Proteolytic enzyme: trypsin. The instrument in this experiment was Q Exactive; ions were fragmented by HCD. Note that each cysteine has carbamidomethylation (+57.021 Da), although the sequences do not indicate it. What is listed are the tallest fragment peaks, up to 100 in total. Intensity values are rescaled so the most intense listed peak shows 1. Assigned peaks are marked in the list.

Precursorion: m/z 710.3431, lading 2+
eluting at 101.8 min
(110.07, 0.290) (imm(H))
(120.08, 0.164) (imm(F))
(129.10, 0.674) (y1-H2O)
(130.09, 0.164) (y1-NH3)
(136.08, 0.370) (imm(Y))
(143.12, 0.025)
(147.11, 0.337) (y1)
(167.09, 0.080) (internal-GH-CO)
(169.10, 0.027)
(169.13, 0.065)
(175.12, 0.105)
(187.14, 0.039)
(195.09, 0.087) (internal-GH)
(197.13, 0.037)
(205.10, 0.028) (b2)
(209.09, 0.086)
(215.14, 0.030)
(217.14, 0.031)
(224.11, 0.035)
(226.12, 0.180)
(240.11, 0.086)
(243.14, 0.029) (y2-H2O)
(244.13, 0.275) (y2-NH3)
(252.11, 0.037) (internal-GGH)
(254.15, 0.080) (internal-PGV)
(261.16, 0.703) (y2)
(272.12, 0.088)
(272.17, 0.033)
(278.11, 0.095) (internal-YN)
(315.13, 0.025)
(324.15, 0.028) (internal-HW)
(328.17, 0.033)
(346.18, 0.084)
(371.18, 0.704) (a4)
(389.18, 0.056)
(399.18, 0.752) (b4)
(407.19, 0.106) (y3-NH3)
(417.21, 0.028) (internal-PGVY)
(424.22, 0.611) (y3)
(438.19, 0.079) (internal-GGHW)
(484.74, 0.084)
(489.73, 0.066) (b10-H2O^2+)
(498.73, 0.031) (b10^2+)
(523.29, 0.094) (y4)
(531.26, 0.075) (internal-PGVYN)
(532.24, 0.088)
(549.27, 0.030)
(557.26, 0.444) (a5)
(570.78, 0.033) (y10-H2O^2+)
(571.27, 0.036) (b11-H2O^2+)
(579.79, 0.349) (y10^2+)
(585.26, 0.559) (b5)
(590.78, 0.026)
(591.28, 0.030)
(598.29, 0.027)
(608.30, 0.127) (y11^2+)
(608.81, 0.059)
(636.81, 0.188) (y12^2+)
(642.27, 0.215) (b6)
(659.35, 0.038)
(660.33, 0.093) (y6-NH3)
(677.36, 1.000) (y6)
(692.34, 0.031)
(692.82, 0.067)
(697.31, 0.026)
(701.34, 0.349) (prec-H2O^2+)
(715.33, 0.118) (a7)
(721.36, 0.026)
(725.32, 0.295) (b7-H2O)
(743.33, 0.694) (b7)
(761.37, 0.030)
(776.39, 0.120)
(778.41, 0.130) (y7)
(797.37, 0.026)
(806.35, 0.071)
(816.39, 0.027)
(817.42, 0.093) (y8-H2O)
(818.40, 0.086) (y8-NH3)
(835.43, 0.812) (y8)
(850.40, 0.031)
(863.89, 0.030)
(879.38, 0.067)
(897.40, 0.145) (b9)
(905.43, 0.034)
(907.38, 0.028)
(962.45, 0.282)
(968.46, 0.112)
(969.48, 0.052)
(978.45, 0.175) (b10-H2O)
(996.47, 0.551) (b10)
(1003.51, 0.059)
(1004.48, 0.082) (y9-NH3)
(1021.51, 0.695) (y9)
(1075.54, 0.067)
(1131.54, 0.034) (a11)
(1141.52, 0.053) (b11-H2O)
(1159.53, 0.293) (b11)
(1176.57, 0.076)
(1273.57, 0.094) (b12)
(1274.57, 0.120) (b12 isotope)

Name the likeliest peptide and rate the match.
#1 FGGHWGTPGVYNK: confident, 99%

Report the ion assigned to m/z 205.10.
That peak, m/z 205.10, is b2: the first 2 residues (FG), charge 1+.

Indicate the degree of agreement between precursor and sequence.
Referenced to the computed m/z of 710.3438, the error is -1.0 ppm.

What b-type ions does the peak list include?
b2, b4, b5, b6, b7, b9, b10, b11 and b12.